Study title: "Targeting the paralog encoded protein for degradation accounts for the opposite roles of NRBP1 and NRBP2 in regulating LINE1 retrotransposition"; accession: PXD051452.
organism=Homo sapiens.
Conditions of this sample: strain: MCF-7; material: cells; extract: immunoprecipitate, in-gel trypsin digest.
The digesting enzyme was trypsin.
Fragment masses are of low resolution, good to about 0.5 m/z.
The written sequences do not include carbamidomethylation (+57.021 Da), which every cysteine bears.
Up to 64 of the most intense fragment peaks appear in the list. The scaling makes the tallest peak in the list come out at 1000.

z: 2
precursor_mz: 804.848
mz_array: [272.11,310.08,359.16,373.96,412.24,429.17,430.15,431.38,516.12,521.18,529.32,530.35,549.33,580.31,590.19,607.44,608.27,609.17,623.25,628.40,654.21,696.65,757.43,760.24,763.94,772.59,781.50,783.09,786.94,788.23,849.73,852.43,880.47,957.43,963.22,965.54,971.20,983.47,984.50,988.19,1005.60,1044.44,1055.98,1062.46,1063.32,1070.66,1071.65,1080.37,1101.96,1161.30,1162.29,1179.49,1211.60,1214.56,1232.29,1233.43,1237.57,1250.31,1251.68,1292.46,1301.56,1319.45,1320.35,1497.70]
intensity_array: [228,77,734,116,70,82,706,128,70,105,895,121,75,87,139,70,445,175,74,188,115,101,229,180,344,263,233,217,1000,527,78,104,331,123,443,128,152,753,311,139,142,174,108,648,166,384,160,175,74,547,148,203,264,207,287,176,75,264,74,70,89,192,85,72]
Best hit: EM(ox)DM(ox)SPEEVVASPR
ID confidence: 0.99
Close rivals: n/a
Modified residues: oxidation on M2 and oxidation on M4; Chemical formula: C64H105N17O27S2; Theoretical neutral mass: 1607.6807 Da; Bonds covered: 8 of 13; Protein: E3 ubiquitin-protein ligase TRIM32 (TRIM32, Q13049); Position in protein: 324-337; Taxon: Homo sapiens; Observed mass: 1607.681 Da
Peaks accounted for: 272.11 y2, 359.16 y3, 430.15 y4, 529.32 y5, 628.40 y6, 757.43 y7, 983.47 y9, 1070.66 y10, 1080.37 b9, 1179.49 b10, 1250.31 b11, 412.24 y4-H2O, 965.54 y9-H2O, 373.96 b3-H2O, 521.18 b4-H2O, 963.22 b8-H2O, 1319.45 b12-H2O, 530.35 y5 isotope, 984.50 y9 isotope, 1071.65 y10 isotope, 1320.35 b12-H2O isotope